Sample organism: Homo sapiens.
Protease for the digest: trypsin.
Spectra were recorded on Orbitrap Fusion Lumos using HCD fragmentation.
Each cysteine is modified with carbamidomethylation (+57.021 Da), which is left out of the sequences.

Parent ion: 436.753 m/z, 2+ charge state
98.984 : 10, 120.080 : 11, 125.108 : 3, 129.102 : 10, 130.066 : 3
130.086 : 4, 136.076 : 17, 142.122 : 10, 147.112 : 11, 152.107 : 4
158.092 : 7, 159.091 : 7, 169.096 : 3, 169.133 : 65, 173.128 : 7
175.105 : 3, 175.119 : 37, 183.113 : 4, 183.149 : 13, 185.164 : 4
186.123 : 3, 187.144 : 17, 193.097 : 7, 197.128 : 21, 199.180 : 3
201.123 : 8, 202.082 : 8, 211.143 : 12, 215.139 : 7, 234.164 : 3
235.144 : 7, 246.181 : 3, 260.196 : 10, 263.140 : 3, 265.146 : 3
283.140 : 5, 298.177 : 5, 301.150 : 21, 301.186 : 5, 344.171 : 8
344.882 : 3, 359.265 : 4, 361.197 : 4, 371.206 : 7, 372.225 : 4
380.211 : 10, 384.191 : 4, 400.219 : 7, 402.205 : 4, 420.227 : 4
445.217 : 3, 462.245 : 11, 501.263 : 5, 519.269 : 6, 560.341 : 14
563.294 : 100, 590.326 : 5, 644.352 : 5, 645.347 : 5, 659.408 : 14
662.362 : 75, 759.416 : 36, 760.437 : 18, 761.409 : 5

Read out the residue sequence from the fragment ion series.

The uncharged mass of the precursor at m/z 436.753 (2+) is 871.491 Da.

y series read C-terminus first; origin at water plus a proton (19.018):
y1 175.119: +156.101 = R
y2 361.197: +186.078 = W
y3 462.245: +101.048 = T
y4 563.294: +101.049 = T
y5 662.362: +99.068 = V
y6 759.416: +97.054 = P
The last y ion falls 113.08 short of MH+, which corresponds to L/I

The matched peptide is LPVTTWR, calculated mass 871.492 Da. The ladders do not distinguish L from I.

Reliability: 85%
Other possibilities: IPVTTWR - 10%
Fragment assignments for the leading candidate: y1 at 175.119 | y2 at 361.197 | y3 at 462.245 | y4 at 563.294 | y5 at 662.362 | y6 at 759.416 | y6++ at 380.211 | b2 at 211.143 | y1-NH3 at 158.092 | y2-NH3 at 344.171 | y3-NH3 at 445.217 | y5-H2O at 644.352 | y6-H2O++ at 371.206 | a2 at 183.149 | int. PV-CO at 169.133 | int. VT-CO at 173.128 | int. VT-H2O at 183.113 | int. PV at 197.128 | int. VT at 201.123 | int. PVT at 298.177 | immonium W at 159.091